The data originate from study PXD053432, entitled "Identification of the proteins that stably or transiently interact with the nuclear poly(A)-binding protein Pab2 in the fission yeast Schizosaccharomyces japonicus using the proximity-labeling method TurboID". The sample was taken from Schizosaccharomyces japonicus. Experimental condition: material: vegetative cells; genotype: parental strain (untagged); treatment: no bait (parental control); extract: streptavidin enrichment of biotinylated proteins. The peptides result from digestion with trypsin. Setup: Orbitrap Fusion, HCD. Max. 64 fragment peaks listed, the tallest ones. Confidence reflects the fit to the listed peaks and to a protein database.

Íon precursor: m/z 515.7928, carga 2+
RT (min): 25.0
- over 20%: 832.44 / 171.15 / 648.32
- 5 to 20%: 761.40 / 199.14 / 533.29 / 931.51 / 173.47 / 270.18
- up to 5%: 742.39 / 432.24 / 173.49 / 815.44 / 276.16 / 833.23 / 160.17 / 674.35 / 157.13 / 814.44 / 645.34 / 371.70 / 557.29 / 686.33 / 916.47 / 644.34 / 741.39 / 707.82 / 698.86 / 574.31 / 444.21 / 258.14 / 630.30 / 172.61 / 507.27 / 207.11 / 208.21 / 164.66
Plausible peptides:
  VVAIDTGVEK 99%
Modified residues: none | Formula: C45H79N11O16 | Calculated mass: 1029.5706 Da | Error: +0.4 ppm | Order not fixed by the main ion series: G7-V8, E9-K10
Annotation: 171.15 is a(2); 199.14 is b(2); 258.14 is y(2)-H2O; 270.18 is b(3); 276.16 is y(2); 432.24 is y(4); 533.29 is y(5); 648.32 is y(6); 761.40 is y(7); 814.44 is y(8)-H2O; 832.44 is y(8); 931.51 is y(9)